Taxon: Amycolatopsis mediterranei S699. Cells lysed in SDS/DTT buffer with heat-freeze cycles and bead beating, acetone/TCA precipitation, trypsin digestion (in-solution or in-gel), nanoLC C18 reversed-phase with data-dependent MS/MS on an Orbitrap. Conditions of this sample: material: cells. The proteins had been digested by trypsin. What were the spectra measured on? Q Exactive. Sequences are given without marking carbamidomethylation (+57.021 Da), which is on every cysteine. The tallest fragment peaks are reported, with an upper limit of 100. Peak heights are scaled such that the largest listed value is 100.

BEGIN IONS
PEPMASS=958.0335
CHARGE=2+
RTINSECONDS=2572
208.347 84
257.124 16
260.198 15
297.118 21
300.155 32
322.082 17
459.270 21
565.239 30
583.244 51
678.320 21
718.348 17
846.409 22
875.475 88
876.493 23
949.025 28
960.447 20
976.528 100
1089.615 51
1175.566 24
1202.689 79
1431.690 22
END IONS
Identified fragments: y2 at 260.198 | y9 at 875.475 | y10 at 976.528 | y11 at 1089.615 | y12 at 1202.689 | b2 at 257.124 | b3-NH3 at 297.118 | b6-NH3 at 583.244 | parent-H2O++ at 949.025
Assignment: QQGANTILITPSSSTGVLK
Probability: 0.90
Modifications: none | Error: +5.3 ppm | Bonds covered: 6 of 18 | Species: Amycolatopsis mediterranei | Measured neutral mass: 1914.052 Da